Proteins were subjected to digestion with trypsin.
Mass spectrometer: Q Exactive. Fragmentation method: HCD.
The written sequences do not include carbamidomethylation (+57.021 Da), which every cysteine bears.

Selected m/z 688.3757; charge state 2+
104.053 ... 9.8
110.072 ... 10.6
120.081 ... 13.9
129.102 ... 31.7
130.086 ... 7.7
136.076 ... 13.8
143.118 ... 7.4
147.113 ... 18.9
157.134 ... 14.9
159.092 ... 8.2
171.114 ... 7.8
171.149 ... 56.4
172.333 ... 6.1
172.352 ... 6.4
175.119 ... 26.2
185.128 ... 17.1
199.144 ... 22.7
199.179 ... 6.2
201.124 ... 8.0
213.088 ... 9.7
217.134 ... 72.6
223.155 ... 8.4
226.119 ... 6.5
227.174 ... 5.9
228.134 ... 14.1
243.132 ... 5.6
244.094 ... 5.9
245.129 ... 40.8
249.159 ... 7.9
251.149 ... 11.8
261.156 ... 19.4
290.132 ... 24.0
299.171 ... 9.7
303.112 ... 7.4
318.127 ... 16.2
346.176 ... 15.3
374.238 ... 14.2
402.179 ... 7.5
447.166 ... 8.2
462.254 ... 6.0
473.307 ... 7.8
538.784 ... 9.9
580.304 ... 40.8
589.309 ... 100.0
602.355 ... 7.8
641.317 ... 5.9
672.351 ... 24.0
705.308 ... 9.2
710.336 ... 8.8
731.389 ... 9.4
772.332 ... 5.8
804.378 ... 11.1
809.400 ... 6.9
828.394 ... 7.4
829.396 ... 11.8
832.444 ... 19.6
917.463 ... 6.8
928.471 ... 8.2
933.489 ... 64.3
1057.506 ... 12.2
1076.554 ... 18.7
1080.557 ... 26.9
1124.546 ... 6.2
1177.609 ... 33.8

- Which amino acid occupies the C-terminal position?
  K (lysine).

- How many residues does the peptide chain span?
  It contains 12 residues.

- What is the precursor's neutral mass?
  The value is 1374.737 Da, the product of (m/z − 1.00728) and 2.

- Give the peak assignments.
  * 120.081 = imm F
* 129.102 = y1-H2O+
* 130.086 = y1-NH3+
* 147.113 = y1+
* 171.149 = a2+
* 199.144 = b2+
* 217.134 = internal-PF-CO
* 228.134 = internal-LN
* 245.129 = internal-PF
* 261.156 = y2+
* 346.176 = internal-PFT
* 374.238 = y3+
* 473.307 = y4+
* 580.304 = y10-H2O++
* 589.309 = y10++
* 602.355 = y5+
* 705.308 = internal-PFTTEE
* 731.389 = y6+
* 832.444 = y7+
* 933.489 = y8+
* 1080.557 = y9+
* 1177.609 = y10+

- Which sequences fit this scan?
  VVPFTTEEVLNK - 99%